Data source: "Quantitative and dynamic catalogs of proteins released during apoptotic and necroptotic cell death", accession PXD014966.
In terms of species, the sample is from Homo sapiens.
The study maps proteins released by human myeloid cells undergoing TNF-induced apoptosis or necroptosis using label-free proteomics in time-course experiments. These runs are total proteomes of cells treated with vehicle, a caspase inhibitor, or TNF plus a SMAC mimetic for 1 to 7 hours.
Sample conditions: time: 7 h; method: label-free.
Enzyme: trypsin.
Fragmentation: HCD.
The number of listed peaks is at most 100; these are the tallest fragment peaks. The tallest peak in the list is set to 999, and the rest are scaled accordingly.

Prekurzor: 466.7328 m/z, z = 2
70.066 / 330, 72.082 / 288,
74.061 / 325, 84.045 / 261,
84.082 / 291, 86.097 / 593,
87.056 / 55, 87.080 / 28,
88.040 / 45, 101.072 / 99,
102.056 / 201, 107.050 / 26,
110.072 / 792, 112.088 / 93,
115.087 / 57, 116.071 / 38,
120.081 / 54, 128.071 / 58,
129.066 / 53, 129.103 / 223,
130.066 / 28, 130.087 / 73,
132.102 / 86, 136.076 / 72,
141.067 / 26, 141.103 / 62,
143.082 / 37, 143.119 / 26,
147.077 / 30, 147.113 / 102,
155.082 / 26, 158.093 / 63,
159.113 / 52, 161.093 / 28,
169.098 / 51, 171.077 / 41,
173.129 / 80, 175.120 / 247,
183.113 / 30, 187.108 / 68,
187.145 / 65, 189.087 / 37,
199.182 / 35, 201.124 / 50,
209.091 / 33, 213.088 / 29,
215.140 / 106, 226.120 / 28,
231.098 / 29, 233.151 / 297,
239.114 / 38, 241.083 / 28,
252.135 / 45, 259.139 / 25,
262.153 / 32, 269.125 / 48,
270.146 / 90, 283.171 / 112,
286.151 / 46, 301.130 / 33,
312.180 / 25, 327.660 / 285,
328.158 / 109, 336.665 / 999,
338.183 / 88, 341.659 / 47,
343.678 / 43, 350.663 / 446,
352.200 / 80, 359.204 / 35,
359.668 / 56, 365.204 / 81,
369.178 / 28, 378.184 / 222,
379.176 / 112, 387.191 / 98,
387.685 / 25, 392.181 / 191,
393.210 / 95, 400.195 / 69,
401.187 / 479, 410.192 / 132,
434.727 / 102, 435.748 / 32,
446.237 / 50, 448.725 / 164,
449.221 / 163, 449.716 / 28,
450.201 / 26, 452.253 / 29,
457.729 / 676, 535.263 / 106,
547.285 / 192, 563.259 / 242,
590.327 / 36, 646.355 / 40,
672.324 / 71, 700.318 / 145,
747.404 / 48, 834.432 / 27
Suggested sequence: ERNYHTL
Match confidence: 95%
PTMs: none; Mass error: -0.1 ppm; Cleavages seen: 5 of 6; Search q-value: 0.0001; From protein: Sialomucin core protein 24 (CD164, Q04900); Order not fixed by the main ion series: E1-R2
What each peak is: H immonium = 110.072, prec-H2O(2+) = 457.729, L/I immonium = 86.097, b6(2+) = 401.187, b5(2+) = 350.663, T immonium = 74.061, y2 = 233.151, E-H2O immonium = 84.045, b4 = 563.259, a1 = 102.056, b6-H2O(2+) = 392.181, b5 = 700.318, a4 = 535.263, y2-H2O = 215.140, y6-H2O(2+) = 393.210, R-NH3 immonium = 112.088, y1 = 132.102, y3-H2O = 352.200, Y immonium = 136.076, a5 = 672.324, b3 = 400.195, N immonium = 87.056, b2-NH3 = 269.125, b5-H2O(2+) = 341.659, b2 = 286.151